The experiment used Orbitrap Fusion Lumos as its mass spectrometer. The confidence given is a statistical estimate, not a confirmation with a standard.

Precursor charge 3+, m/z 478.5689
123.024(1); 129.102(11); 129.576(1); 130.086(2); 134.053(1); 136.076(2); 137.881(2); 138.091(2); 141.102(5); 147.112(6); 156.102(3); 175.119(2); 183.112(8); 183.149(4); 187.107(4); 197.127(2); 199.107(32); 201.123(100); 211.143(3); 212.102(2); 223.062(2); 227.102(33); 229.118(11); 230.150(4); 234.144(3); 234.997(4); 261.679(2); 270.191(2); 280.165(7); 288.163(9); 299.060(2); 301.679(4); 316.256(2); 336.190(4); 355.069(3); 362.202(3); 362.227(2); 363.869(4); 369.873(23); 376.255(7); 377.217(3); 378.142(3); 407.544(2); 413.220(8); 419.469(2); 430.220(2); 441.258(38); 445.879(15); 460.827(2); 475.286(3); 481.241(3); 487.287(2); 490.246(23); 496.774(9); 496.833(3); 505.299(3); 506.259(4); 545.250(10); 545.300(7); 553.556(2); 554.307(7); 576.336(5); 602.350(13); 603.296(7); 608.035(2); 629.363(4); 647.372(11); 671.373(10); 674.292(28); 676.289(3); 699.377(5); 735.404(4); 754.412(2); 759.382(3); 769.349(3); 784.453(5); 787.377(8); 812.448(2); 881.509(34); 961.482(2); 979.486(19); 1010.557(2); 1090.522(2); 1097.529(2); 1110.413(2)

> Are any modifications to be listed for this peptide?
Yes, namely phosphorylation on S7.

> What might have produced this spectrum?
DLPEPIS[Phospho]PETKK
Probability: 0.99

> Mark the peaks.
147.112 -> y1 +K, 376.255 -> y3 +TK, 505.299 -> y4 +E, 602.350 -> y5 +P, 301.679 -> y5^2, 769.349 -> y6 +S[Phospho], 979.486 -> y8 +PI, 490.246 -> y8^2, 603.296 -> y10^2 +PE, 229.118 -> b2 +DL, 129.102 -> y1-H2O, 130.086 -> y1-NH3, 487.287 -> y4-H2O, 671.373 -> y6-H3PO4, 336.190 -> y6-H3PO4^2, 784.453 -> y7-H3PO4, 881.509 -> y8-H3PO4, 961.482 -> y8-H2O, 441.258 -> y8-H3PO4^2, 481.241 -> y8-H2O^2, 1010.557 -> y9-H3PO4, 1090.522 -> y9-H2O, 554.307 -> y10-H3PO4^2, 201.123 -> a2, 183.149 -> int(LP-CO), 199.107 -> int(PE-CO), 211.143 -> int(LP), 227.102 -> int(PE), 230.150 -> int(TK), 378.142 -> int(PIS[Phospho])

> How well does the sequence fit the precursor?
We calculate m/z 478.5690, so the error is -0.1 ppm.